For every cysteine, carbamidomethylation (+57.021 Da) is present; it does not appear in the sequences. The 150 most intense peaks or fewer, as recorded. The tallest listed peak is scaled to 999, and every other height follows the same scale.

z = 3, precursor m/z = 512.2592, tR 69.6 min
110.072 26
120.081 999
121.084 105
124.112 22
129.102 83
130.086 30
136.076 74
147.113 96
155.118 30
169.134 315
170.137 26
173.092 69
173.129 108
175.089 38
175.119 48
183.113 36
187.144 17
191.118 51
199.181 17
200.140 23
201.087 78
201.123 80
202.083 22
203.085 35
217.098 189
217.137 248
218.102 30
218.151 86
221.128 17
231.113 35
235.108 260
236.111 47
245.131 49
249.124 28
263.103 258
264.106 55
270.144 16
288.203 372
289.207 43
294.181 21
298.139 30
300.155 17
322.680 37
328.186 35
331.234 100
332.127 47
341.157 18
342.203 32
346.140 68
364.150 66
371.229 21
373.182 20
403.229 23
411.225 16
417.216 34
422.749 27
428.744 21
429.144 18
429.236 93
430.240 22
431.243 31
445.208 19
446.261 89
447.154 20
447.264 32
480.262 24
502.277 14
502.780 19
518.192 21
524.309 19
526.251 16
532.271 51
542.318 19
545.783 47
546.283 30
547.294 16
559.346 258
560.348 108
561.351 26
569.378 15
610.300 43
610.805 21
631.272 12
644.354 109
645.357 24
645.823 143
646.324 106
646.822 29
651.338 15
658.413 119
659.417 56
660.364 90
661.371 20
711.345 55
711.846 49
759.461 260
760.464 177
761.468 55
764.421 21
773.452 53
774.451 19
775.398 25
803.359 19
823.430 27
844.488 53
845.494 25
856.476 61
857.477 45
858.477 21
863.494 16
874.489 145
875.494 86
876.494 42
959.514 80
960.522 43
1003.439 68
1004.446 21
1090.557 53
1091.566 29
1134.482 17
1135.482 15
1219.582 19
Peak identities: 175.119: y1; 217.137: a2; 245.131: b2; 288.203: y2; 289.207: y2 M+1; 300.155: int(DAL); 332.127: int(MAE); 371.229: int(LKE); 403.229: y3; 417.216: a4; 422.749: y7++; 445.208: b4; 447.154: int(AEMD); 480.262: y8++; 532.271: y4; 545.783: y9++; 546.283: y9++ M+1; 610.300: y10++; 610.805: y10++ M+1; 645.823: y11++; 646.324: y11++ M+1; 646.822: y11++ M+2; 660.364: y5; 661.371: y5 M+1; 711.345: y12++; 711.846: y12++ M+1; 773.452: y6; 774.451: y6 M+1; 844.488: y7; 845.494: y7 M+1; 959.514: y8; 960.522: y8 M+1; 1090.557: y9; 1091.566: y9 M+1; 1219.582: y10
Best match: IMAEMDALKEDLR
Posterior probability: 0.99
Could also be: none in contention
Calculated monoisotopic mass: 1533.7531 Da; Cleavages seen: 12 of 12
Likely co-fragmented peptide: FDTVLDIAK, 2+, precursor 511.28. Ions: 147.113: y1; 218.151: y2; 263.103: b2; 331.234: y3; 364.150: b3; 446.261: y4; 559.346: y5; 658.413: y6; 759.461: y7; 874.489: y8

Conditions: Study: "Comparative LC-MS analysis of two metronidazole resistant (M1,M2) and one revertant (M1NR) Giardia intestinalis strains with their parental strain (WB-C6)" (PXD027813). The sample originates from Giardia lamblia ATCC 50803. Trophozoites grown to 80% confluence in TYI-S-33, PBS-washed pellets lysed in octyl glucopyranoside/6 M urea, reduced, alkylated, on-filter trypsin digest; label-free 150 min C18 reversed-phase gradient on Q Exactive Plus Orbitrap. Proteins were subjected to digestion with trypsin. For these measurements the instrument was Q Exactive Plus and fragmentation was done by HCD.